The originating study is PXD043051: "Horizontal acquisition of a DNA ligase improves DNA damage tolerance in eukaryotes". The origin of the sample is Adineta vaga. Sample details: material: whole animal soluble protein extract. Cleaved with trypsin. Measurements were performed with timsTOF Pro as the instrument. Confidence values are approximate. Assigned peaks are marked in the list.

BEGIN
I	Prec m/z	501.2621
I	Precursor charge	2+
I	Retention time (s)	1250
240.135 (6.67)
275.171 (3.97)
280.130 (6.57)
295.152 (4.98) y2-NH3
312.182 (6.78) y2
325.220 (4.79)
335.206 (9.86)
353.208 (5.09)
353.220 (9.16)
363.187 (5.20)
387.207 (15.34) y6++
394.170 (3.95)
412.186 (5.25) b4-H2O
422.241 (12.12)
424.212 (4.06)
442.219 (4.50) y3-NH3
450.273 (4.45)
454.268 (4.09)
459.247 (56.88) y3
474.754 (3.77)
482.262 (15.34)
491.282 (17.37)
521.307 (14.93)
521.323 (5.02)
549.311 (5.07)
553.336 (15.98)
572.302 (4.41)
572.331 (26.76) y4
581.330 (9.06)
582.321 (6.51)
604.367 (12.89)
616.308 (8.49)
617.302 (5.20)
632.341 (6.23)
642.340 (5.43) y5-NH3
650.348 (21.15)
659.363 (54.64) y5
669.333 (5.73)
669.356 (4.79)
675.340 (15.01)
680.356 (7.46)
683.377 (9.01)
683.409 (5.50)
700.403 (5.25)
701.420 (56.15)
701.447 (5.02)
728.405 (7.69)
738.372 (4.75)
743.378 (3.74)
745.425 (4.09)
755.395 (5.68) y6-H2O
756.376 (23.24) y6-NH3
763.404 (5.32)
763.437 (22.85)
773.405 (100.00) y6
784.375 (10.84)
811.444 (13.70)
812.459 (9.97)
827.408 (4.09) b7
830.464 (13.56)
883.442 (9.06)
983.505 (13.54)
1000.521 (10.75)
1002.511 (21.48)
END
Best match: EVNSIFHR
Reliability: 99%
Formula: C44H68N14O13; Theoretical neutral mass: 1000.5090 Da; Mass error: +0.6 ppm; Share of listed intensity explained: 39%; Bonds covered: 6 of 7; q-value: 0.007; Stretches of unproven order: E1-V2